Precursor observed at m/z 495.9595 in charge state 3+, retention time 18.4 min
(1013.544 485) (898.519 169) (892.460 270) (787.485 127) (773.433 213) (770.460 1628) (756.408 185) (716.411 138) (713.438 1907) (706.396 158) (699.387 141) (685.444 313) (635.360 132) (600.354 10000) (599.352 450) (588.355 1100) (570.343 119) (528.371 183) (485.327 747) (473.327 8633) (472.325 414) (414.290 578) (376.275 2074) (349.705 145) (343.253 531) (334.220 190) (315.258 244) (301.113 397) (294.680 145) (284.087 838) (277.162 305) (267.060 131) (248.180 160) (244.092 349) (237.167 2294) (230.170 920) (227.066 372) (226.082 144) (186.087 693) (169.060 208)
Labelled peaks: 376.275 is y1, 473.327 is y2, 237.167 is y2++, 588.355 is y3, 294.680 is y3++, 716.411 is y4, 773.433 is y5, 343.253 is b1, 414.290 is b2, 485.327 is b3, 600.354 is b4, 713.438 is b5, 770.460 is b6, 898.519 is b7, 1013.544 is b8, 570.343 is y3-H2O, 699.387 is y4-NH3, 349.705 is y4-H2O++, 756.408 is y5-NH3, 315.258 is a1, 685.444 is a5, 186.087 is int(GQ), 244.092 is int(QD), 301.113 is int(GQD), 230.170 is cleaved tag
Proposed sequence: [TMT6plex]-IAADIGQDPK[TMT6plex]
Confidence: 0.99
PTMs: a TMT 6/10/11-plex tag on the N-terminus and a TMT 6/10/11-plex tag on K10; Calculated monoisotopic mass: 1484.8604 Da; Backbone bonds with an ion: 9 of 9; Source protein: ubiquitinyl hydrolase 1 (CTHT_0061210, G0SF90); Residues: 669-678; Protein's organism: Chaetomium thermophilum; Order taken from the database: none

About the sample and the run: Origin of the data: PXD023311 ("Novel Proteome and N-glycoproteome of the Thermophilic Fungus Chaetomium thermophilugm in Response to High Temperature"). Biological source: Thermochaetoides thermophila. Sample conditions: strain: CGMCC 3.17990; material: mycelium; medium: CCM medium; time: 3 days growth; temperature: 30, 50 and 55 °C mixed in one TMT set; fraction: 13. Digestion: trypsin. Instrument used: Q Exactive Plus. Fragmentation used: HCD.